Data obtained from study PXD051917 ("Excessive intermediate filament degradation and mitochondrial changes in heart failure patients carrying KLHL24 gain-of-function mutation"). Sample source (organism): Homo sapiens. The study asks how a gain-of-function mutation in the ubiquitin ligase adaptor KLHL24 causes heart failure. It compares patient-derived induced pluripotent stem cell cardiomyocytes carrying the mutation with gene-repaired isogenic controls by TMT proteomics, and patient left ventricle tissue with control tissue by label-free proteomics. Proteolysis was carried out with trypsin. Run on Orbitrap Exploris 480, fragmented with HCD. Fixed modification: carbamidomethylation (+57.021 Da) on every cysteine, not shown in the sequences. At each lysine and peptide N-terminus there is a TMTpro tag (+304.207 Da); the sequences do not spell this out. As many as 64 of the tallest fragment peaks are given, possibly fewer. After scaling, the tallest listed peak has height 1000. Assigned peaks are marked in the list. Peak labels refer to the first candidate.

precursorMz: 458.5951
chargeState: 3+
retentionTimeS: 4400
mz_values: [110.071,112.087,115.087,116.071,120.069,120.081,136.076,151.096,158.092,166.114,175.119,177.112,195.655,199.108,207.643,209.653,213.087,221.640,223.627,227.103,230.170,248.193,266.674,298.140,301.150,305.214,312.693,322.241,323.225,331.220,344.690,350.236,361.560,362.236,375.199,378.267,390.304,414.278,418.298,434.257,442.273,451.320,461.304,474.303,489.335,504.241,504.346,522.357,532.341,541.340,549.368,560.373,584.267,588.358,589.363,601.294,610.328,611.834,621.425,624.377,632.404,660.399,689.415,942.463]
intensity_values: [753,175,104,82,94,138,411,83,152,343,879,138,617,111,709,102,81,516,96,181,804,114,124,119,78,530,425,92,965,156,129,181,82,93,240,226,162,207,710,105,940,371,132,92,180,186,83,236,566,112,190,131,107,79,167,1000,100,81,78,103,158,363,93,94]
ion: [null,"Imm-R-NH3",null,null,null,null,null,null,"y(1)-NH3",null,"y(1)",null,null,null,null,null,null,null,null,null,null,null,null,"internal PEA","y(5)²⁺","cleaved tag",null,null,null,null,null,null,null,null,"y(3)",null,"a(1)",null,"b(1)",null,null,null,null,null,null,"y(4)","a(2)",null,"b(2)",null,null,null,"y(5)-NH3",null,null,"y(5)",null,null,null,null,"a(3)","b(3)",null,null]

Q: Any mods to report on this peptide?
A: The answer is no.

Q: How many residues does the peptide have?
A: Residues: 9.

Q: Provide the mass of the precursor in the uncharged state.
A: Applying (m/z − 1.00728) × 3 yields 1372.763 Da.

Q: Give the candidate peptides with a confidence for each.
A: INQLPEAER [confident, 99%]

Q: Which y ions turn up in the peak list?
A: y1, y3, y4 and y5.

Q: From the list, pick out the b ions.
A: b1, b2 and b3.

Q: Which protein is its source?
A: Transmembrane protein 126A (TMEM126A, Q9H061), residues 21 to 29.